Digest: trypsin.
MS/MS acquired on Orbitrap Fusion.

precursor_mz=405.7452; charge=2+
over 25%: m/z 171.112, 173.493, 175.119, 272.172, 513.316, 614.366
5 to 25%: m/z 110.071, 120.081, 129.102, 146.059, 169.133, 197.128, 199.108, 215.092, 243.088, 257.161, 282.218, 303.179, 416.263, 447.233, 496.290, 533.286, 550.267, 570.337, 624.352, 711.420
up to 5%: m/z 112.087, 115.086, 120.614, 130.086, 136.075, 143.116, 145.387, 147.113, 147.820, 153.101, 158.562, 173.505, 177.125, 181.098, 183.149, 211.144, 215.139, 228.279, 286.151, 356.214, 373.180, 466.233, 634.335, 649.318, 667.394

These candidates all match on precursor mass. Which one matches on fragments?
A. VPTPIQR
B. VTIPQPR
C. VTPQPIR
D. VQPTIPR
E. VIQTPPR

Answer: A
b and y ions with a match: 9 for A, 4 for B, 5 for C, 4 for D and 4 for E.

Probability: 0.99
Peaks accounted for:
175.119 → y1
303.179 → y2
416.263 → y3
513.316 → y4
257.161 → y4 2+
614.366 → y5
711.420 → y6
356.214 → y6 2+
197.128 → b2
286.151 → y2-NH3
496.290 → y4-NH3
169.133 → a2
171.112 → int. PT-CO
181.098 → int. PT-H2O
183.149 → int. PI-CO
199.108 → int. PT
211.144 → int. PI
112.087 → immonium R-NH3